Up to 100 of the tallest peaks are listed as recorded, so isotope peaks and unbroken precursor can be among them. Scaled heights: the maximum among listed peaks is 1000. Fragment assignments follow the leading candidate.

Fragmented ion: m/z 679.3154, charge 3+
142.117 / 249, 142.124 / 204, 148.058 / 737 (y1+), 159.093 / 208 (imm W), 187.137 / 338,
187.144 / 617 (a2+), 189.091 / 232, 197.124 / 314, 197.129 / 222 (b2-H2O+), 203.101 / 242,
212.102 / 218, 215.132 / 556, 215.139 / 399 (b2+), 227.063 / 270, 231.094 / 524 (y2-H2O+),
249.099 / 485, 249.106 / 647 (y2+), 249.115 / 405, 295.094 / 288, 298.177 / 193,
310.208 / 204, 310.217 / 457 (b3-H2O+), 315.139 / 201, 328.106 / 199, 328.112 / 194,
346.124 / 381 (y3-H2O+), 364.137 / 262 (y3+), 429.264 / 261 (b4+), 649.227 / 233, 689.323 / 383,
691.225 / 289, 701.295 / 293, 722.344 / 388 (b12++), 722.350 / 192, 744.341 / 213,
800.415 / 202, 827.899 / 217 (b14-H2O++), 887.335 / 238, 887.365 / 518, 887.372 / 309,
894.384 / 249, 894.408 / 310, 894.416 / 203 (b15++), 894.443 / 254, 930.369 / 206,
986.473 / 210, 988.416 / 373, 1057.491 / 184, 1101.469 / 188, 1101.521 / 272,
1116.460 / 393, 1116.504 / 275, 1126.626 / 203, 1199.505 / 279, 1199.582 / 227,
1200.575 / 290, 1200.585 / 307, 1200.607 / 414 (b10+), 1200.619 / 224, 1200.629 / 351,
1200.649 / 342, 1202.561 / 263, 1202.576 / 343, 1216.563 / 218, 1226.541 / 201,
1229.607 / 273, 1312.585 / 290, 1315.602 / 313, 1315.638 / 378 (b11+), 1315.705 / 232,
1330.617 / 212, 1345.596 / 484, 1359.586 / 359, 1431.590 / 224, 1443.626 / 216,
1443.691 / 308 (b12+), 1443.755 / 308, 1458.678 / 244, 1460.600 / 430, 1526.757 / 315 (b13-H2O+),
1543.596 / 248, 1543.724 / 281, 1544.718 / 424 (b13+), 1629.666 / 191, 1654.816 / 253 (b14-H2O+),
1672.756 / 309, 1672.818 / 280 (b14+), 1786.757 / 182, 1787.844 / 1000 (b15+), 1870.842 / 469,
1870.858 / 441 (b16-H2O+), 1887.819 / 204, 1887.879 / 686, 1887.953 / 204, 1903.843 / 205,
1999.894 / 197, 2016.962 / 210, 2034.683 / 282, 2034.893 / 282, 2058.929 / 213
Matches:
1) ITLTWQRDGEDQTQDTE [high]
Molecular formula: C84H130N24O35 | Share of listed intensity explained: 30% | Backbone bonds with an ion: 9 of 16 | Neutral mass: 2034.924 Da

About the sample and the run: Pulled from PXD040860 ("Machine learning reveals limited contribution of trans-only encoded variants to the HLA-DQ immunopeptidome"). Species sampled: Homo sapiens. The peptides were analyzed without enzymatic digestion. Instrument | TripleTOF 5600.